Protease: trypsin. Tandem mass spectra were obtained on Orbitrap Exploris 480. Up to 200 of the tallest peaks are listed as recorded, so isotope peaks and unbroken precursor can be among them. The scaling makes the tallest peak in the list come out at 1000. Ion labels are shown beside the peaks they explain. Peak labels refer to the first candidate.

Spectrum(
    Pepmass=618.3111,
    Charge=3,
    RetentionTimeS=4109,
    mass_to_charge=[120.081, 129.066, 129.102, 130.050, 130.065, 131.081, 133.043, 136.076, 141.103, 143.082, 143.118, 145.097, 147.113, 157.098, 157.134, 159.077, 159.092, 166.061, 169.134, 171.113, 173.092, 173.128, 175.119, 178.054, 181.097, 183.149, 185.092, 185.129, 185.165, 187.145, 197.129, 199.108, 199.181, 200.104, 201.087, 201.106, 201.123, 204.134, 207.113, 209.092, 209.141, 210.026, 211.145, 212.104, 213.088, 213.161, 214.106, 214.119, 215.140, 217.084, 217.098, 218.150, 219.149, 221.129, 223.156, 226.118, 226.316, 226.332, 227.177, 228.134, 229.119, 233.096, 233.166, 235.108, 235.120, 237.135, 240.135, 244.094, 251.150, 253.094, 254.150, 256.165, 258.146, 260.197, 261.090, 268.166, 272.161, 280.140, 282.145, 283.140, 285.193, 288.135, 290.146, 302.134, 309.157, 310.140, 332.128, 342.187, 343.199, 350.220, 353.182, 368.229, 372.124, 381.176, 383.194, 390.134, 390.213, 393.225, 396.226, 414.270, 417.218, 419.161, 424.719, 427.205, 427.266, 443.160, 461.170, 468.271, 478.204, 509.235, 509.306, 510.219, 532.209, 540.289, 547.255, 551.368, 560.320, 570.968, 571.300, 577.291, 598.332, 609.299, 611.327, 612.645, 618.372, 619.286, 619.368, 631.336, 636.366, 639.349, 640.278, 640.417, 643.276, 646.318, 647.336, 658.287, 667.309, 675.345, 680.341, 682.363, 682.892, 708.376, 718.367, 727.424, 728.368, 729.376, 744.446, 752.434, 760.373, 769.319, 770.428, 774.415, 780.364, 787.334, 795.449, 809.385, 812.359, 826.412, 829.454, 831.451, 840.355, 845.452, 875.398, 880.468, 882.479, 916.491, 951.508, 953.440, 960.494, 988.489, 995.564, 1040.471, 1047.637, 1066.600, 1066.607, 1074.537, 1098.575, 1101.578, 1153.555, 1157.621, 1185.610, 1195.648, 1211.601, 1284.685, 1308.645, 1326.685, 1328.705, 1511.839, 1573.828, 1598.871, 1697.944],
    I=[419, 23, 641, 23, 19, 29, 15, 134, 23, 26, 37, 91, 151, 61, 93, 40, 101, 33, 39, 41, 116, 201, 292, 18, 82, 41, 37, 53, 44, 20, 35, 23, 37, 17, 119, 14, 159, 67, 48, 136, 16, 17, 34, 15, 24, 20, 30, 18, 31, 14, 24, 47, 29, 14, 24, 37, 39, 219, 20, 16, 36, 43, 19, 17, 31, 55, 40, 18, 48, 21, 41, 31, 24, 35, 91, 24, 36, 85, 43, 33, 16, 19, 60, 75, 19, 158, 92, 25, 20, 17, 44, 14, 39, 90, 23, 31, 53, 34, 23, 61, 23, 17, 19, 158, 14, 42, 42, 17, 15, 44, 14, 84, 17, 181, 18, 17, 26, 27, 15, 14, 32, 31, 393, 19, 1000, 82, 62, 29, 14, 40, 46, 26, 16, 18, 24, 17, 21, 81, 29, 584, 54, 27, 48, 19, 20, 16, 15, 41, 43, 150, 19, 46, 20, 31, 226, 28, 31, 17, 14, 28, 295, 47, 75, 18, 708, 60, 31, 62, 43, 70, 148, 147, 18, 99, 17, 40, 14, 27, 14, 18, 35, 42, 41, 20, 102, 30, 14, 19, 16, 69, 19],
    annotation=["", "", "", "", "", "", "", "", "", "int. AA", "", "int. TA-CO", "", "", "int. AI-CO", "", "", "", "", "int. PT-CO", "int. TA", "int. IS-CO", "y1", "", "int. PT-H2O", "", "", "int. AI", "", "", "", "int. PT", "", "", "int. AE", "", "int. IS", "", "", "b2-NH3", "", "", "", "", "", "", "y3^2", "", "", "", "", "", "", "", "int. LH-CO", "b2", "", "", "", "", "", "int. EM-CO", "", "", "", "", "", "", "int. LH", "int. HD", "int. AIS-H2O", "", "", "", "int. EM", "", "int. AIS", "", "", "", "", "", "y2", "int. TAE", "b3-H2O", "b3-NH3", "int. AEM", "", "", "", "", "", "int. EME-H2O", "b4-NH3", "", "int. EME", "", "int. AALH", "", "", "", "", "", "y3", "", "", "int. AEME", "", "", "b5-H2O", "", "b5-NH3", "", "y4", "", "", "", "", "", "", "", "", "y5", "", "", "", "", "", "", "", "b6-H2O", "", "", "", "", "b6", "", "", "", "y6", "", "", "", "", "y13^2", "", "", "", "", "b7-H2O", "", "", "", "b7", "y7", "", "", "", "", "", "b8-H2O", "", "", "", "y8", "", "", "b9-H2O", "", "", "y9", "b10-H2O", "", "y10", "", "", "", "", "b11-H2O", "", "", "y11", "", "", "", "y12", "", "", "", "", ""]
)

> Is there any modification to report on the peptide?
None to report.

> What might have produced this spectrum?
QPTAEMEAISLAALHDR, probability 99%
Likely also present: GVVSFPIRVEPGMAPVAK, charge 3, m/z 618.68; its peaks: 147.113 [y1], 157.098 [b2], 218.150 [y2], 256.165 [b3], 343.199 [b4], 414.270 [y4], 770.428 [y8], 1511.839 [y14], 1598.871 [y15], 1697.944 [y16]